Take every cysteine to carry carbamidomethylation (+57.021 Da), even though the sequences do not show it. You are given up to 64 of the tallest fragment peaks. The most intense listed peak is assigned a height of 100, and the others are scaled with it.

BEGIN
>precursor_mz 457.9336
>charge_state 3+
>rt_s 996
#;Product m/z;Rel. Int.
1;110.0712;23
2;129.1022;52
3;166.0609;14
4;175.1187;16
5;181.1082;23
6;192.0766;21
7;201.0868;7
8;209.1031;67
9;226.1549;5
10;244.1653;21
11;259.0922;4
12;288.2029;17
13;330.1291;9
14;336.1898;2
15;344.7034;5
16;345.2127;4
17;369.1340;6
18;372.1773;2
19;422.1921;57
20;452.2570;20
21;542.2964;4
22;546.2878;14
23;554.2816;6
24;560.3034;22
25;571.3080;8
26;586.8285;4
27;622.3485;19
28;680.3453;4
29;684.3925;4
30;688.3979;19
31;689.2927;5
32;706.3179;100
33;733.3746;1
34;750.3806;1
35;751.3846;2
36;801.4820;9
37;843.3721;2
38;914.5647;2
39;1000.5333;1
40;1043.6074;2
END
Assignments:
244.1653	y2+
345.2127	y3+
560.3034	y5+
688.3979	y6+
344.7034	y6++
801.4820	y7+
914.5647	y8+
1043.6074	y9+
586.8285	y10++
622.3485	y11++
571.3080	b5+
684.3925	b6+
129.1022	y1-H2O+
226.1549	y2-H2O+
542.2964	y5-H2O+
336.1898	y6-NH3++
554.2816	b5-NH3+
452.2570	prec-NH3+++
330.1291	internal-AEE
372.1773	internal-EEI
Best hit: KAEEILKSQTPK - firm, 99%
Mods: none | Monoisotopic mass: 1370.7769 Da | Mass error: +1.5 ppm | Explained intensity: 36% | Bonds covered: 9 of 11 | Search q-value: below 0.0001 | Source protein: Centrosomal protein of 170 kDa (CEP170, Q5SW79) | Position in protein: 811-822 | Order taken from the database: S8-Q9, P11-K12

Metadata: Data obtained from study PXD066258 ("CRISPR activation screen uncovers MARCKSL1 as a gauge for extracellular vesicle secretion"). The material is from Homo sapiens. TurboID streptavidin pull-down gel bands; reduction, alkylation, in-gel trypsin digestion. Digestion was done with trypsin. MS/MS fragmentation: HCD.